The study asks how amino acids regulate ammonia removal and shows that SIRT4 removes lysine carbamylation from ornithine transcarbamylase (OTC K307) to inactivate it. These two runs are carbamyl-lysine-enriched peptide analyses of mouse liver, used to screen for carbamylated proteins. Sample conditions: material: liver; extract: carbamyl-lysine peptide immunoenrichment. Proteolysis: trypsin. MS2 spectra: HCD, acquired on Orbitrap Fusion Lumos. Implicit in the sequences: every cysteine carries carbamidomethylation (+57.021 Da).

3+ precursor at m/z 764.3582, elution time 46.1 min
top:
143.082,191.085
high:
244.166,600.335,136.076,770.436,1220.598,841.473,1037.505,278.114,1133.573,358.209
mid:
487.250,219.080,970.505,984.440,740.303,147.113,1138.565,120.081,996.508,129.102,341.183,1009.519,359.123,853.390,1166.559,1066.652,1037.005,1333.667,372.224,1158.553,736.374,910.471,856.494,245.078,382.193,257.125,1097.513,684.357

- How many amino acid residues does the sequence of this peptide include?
  Peptide length = 20 residues.

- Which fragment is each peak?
  147.113  y1
244.166  y2
358.209  y3
487.250  y4
600.335  y5
770.436  y7
841.473  y8
970.505  y9
1133.573  y10
1220.598  y11
1037.005  y18++
219.080  b2
129.102  y1-H2O
341.183  y3-NH3
191.085  a2
245.078  internal DE
382.193  internal LMH
136.076  imm Y
1037.505  y18++ iso1

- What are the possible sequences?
  SMDENLMHISYEAGILENPK
Confidence: 99%
Not ruled out: none close

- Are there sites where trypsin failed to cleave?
  No, none.

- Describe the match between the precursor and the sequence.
  With a calculated m/z of 764.3609, the error comes to -3.6 ppm.

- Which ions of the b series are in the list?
  b2.

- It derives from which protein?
  Argininosuccinate synthase (Ass1, P16460), residues 180 to 199.